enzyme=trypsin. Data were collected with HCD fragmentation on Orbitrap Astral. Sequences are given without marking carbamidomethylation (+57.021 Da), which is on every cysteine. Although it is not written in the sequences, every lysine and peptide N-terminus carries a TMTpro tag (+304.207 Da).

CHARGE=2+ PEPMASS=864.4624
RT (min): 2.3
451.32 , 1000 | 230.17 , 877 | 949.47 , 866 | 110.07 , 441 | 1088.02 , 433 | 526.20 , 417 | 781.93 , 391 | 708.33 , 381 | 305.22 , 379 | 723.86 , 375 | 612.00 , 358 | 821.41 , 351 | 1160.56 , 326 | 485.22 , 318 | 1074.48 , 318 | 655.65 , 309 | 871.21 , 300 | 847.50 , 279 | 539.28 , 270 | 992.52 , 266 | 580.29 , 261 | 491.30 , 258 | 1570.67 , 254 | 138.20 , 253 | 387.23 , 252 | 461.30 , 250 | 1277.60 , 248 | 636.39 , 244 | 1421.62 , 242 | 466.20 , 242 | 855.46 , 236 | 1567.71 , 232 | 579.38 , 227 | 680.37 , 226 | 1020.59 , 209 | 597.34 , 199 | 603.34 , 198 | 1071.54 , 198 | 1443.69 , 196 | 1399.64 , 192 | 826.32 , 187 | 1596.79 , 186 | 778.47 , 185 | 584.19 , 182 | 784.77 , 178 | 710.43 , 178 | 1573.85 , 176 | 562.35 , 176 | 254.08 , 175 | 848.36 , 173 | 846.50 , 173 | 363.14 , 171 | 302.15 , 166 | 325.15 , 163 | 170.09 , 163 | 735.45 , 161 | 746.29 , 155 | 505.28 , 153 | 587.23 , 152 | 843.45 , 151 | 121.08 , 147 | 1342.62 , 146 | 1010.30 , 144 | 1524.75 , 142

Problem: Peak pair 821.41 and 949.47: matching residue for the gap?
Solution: The match is glutamine (Q): gap 128.06, residue mass 128.06.

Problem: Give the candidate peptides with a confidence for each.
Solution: CDQLQAEQK
Match confidence: confident
Other contenders: none in contention

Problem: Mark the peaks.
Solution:
mz,ion
451.32,y1
562.35,y2-NH3
579.38,y2
708.33,b3
821.41,b4
855.46,p-H2O²⁺
949.47,b5
1020.59,y6
1277.60,b8

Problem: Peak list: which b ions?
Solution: b3, b4, b5 and b8.

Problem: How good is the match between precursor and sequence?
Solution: The deviation from the calculated m/z of 864.4657 is -3.9 ppm.